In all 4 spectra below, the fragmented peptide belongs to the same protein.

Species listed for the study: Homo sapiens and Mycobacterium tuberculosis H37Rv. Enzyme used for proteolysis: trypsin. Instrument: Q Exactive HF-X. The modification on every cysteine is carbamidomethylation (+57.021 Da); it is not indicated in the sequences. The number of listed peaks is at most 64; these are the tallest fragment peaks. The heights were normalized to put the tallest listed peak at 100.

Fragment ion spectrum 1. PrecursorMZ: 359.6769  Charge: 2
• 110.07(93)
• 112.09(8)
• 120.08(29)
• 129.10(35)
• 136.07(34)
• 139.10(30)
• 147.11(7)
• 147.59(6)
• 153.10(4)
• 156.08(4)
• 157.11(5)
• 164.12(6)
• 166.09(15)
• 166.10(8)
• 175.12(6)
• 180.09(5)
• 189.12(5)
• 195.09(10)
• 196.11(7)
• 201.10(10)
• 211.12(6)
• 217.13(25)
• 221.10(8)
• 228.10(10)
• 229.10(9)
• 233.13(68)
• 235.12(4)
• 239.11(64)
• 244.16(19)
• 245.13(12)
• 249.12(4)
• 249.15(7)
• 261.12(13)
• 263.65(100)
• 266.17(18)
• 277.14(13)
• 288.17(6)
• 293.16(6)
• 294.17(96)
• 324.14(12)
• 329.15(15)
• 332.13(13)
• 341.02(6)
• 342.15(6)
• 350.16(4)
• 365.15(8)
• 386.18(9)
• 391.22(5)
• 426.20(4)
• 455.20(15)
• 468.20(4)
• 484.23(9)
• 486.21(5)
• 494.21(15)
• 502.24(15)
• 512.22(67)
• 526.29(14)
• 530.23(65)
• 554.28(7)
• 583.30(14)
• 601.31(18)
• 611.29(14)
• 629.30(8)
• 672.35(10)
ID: HTFSGVA
Conf.: high
Assigned peaks:
  189.12 y2
  239.11 b2
  386.18 b3
  530.23 b5
  629.30 b6
  221.10 b2-H2O
  455.20 b4-H2O
  228.10 b4-H2O 2+
  512.22 b5-H2O
  611.29 b6-H2O
  211.12 a2
  502.24 a5
  601.31 a6
  110.07 Imm-H
  120.08 Imm-F

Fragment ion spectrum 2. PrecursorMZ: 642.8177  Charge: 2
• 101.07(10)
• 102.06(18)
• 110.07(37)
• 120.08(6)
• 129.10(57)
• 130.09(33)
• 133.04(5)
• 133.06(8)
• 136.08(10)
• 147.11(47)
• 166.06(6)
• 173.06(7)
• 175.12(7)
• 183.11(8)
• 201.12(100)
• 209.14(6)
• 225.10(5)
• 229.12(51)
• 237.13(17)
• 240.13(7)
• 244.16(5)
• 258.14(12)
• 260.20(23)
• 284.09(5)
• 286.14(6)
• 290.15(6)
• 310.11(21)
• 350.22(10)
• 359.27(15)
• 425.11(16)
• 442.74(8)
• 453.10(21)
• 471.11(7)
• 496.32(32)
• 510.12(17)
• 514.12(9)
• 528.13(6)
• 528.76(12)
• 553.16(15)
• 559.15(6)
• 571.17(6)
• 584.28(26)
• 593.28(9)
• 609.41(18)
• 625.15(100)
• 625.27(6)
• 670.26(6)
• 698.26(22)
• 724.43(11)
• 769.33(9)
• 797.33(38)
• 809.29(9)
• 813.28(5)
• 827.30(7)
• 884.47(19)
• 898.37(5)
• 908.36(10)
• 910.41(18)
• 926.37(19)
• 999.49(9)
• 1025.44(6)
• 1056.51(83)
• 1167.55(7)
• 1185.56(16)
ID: VEGDCDIHVLK
Conf.: very high
Assigned peaks:
  147.11 y1
  260.20 y2
  359.27 y3
  496.32 y4
  609.41 y5
  724.43 y6
  884.47 y7
  442.74 y7 2+
  999.49 y8
  1056.51 y9
  528.76 y9 2+
  1185.56 y10
  593.28 y10 2+
  229.12 b2
  286.14 b3
  926.37 b8
  1025.44 b9
  129.10 y1-H2O
  130.09 y1-NH3
  1167.55 y10-H2O
  584.28 y10-H2O 2+
  908.36 b8-H2O
  201.12 a2
  258.14 a3
  898.37 a8
  173.06 GD internal
  209.14 HV-CO internal
  237.13 HV internal
  350.22 IHV internal
  102.06 Imm-E
  110.07 Imm-H
  133.04 Imm-C(cam)

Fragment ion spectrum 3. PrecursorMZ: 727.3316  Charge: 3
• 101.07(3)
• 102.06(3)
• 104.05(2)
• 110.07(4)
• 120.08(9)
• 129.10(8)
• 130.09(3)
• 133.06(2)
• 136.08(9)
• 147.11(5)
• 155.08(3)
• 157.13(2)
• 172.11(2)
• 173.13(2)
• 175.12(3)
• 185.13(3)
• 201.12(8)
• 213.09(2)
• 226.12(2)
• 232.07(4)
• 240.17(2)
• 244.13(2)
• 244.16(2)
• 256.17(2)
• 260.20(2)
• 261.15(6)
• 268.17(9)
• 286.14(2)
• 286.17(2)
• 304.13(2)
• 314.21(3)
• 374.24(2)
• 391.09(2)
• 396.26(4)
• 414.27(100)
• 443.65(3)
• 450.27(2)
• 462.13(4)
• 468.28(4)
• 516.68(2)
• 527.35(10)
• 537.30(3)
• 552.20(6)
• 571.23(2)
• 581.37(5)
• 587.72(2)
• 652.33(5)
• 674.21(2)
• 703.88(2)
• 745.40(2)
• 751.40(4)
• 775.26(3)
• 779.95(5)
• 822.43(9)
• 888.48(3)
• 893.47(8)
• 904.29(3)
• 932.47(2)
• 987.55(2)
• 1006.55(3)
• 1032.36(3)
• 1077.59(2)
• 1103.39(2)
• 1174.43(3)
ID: ACDDPDTEQAALAAVDYINK
Conf.: very high
Assigned peaks:
  147.11 y1
  261.15 y2
  374.24 y3
  537.30 y4
  652.33 y5
  751.40 y6
  822.43 y7
  893.47 y8
  1006.55 y9
  1077.59 y10
  232.07 b2
  462.13 b4
  674.21 b6
  775.26 b7
  904.29 b8
  1032.36 b9
  1103.39 b10
  1174.43 b11
  129.10 y1-H2O
  130.09 y1-NH3
  244.13 y2-NH3
  256.17 AAL internal
  286.14 AVD internal
  391.09 CDD internal
  571.23 PDTEQ internal
  101.07 Imm-Q
  102.06 Imm-E
  136.08 Imm-Y

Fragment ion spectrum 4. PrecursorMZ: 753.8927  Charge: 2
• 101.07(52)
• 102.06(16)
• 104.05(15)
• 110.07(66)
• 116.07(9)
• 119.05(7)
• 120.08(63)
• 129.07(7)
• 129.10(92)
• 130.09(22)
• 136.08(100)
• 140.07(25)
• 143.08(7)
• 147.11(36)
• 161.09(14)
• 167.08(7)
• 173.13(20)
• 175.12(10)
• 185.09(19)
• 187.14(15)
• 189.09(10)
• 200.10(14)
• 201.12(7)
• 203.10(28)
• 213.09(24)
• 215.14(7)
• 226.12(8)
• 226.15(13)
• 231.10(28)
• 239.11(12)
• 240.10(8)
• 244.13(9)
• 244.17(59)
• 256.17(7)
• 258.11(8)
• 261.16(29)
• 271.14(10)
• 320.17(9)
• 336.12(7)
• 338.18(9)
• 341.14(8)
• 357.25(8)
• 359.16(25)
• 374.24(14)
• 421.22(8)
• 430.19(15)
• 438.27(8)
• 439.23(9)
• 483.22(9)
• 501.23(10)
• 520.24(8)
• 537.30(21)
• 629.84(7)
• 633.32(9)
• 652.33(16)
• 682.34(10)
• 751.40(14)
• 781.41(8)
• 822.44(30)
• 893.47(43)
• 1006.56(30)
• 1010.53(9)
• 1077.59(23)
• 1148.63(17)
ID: TEQAALAAVDYINK
Conf.: very high
Assigned peaks:
  147.11 y1
  261.16 y2
  374.24 y3
  537.30 y4
  652.33 y5
  751.40 y6
  822.44 y7
  893.47 y8
  1006.56 y9
  1077.59 y10
  1148.63 y11
  231.10 b2
  359.16 b3
  430.19 b4
  501.23 b5
  129.10 y1-H2O
  130.09 y1-NH3
  244.13 y2-NH3
  629.84 y12-H2O 2+
  213.09 b2-H2O
  341.14 b3-H2O
  483.22 b5-H2O
  203.10 a2
  143.08 AA internal
  200.10 QA internal
  240.10 EQ-H2O internal
  256.17 AAL internal
  258.11 EQ internal
  271.14 QAA internal
  101.07 Imm-Q
  102.06 Imm-E
  136.08 Imm-Y

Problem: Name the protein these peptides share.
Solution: Alpha-2-HS-glycoprotein (AHSG, P12763, Bos taurus).

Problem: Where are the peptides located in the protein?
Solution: ACDDPDTEQAALAAVDYINK (31-50), TEQAALAAVDYINK (37-50), VEGDCDIHVLK (110-120), HTFSGVA (313-319).

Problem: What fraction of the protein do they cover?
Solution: 11% (38 of 359 residues).